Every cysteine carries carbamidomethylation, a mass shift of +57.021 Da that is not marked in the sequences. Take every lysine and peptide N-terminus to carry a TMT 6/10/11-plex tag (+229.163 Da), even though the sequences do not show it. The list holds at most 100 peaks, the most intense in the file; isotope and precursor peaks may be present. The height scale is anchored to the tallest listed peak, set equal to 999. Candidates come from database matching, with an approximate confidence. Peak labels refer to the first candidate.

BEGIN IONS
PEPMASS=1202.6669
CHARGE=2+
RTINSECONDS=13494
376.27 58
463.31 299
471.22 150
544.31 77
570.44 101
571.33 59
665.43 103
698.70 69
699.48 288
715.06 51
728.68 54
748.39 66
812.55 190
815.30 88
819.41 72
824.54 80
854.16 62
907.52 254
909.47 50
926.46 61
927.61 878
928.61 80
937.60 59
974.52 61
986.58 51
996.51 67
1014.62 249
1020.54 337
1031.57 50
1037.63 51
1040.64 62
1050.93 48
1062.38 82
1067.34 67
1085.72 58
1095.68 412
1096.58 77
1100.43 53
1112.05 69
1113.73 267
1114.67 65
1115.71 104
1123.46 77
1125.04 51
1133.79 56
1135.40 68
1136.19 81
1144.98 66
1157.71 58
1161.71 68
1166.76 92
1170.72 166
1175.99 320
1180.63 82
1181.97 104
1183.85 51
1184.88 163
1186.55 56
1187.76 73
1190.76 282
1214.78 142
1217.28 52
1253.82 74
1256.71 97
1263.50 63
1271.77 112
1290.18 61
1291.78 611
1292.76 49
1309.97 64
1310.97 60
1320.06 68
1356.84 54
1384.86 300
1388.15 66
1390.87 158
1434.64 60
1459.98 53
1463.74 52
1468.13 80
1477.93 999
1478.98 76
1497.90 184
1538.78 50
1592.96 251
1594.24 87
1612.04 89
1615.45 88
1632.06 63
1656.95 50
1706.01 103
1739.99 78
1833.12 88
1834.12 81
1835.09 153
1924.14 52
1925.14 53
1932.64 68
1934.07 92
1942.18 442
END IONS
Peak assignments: y(12) = 1477.93 | b(6) = 927.61 | y(10) = 1291.78 | b(16) = 1942.18 | b(8)-18 = 1095.68 | y(7) = 1020.54 | b(11) = 1384.86 | y(2) = 463.31 | b(4) = 699.48 | y(9) = 1190.76 | b(8) = 1113.73 | y(6) = 907.52 | y(13) = 1592.96 | b(7) = 1014.62 | b(5) = 812.55 | b(12) = 1497.90 | y(11) = 1390.87 | y(15) = 1835.09 | b(9) = 1214.78 | b(10) = 1271.77 | y(8)-18 = 1115.71 | y(4) = 665.43 | y(14) = 1706.01 | b(3) = 570.44 | y(16) = 1934.07 | b(13) = 1612.04 | b(6) isotope = 928.61 | b(14) = 1739.99 | y(12) isotope = 1478.98 | b(10)-18 = 1253.82 | b(8) isotope = 1114.67 | y(1) = 376.27 | a(8) = 1085.72 | y(8) = 1133.79 | a(11) = 1356.84 | y(12)-18 = 1459.98 | b(16)-18 = 1924.14 | a(7) = 986.58 | y(17)^2+ = 1031.57 | y(10) isotope = 1292.76
Candidates, best first:
  LQVELDSVTGLLNQSDSK [0.99]
Modifications: only the fixed ones | Chemical formula: C98[13C]8H180N24[15N]2O36 | Explained intensity: 64% | Backbone bonds with an ion: 16 of 17 | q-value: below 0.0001 | Source protein: Myosin-9 (Myh9, Q62812) | Position in protein: 1278-1295 | Precursor neutral mass: 2403.319 Da | Order not shown by the fragments: S15-D16

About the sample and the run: Biological source: Rattus norvegicus. Experimental condition: strain: Han Wistar (RjHan:WI); time: 12 weeks on diet; diet: CDAA and CSAA animals mixed in one TMT plex. Protein cleavage by trypsin. Mass spectrometer Orbitrap Fusion Lumos, fragmentation CID. Fragment m/z values are accurate only to about 0.5.